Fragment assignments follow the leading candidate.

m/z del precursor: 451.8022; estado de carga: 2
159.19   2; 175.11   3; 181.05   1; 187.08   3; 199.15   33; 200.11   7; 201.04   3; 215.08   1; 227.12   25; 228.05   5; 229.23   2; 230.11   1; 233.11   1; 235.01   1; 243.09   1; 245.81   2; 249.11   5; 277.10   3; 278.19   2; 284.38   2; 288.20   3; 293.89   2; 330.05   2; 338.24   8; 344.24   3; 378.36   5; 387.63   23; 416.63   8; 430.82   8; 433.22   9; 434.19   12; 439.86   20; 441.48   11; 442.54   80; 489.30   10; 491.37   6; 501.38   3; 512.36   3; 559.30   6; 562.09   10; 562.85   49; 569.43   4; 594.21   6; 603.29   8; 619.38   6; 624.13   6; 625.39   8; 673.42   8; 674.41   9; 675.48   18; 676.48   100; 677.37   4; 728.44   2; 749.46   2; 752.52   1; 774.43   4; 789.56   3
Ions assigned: 378.36 y3; 491.37 y4; 619.38 y5; 676.48 y6; 789.56 y7; 227.12 b2; 199.15 a2; 442.54 p-H2O++; 677.37 y6 isotope
Assignment: LIGQLNLK[Label:2H(4)] [0.99]
Modifications: a SILAC label on K8 | Formula: C41H71[2H]4N11O11 | Theoretical neutral mass: 901.5899 Da | Precursor mass error: -0.0 ppm | Cleavages seen: 5 of 7 | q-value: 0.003 | Measured neutral mass: 901.590 Da | Order taken from the database: N6-K8

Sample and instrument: The specimen is from Homo sapiens. Sample conditions: strain: Flp-In T-REx 293; material: cells; time: 3 h induction. Enzyme used for proteolysis: trypsin. The measurements were made on LTQ Orbitrap Elite. Fragments were measured at unit resolution, so match them within 0.5 m/z.